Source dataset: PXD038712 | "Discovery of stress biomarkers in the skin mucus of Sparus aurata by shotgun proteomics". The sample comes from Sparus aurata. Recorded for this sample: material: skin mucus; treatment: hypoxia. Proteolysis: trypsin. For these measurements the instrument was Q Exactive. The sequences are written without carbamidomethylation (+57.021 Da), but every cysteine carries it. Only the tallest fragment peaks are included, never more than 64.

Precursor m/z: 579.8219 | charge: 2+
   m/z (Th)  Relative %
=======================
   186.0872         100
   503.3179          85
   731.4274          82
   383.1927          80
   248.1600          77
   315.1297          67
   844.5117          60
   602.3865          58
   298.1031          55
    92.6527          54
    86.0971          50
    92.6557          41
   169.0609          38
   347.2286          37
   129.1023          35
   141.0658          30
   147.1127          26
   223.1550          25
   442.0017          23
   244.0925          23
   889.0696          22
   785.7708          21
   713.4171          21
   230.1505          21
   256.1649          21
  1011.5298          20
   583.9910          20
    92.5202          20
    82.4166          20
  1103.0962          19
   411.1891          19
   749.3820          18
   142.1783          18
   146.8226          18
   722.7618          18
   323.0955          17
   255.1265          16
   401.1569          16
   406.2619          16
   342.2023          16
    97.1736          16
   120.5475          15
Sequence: ANELEVGVVTK
Conf.: 99%
Other candidates: none close
Modifications: none
Mass error: +0.0 ppm
Matched intensity: 61%
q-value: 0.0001
From protein: Proteasome subunit alpha type (LOC115597562, A0A671UPK0)
Protein positions: 212-222
Order not fixed by the main ion series: A1-N2, G7-V8
Interpreted peaks: 86.0971 imm. L/I, 129.1023 y1-H2O, 147.1127 y1, 169.0609 b2-NH3, 186.0872 b2, 230.1505 y2-H2O, 244.0925 int(NE), 248.1600 y2, 256.1649 int(VGV), 298.1031 b3-NH3, 315.1297 b3, 342.2023 int(LEV), 347.2286 y3, 411.1891 b4-NH3, 503.3179 y5, 602.3865 y6, 713.4171 y7-H2O, 731.4274 y7, 844.5117 y8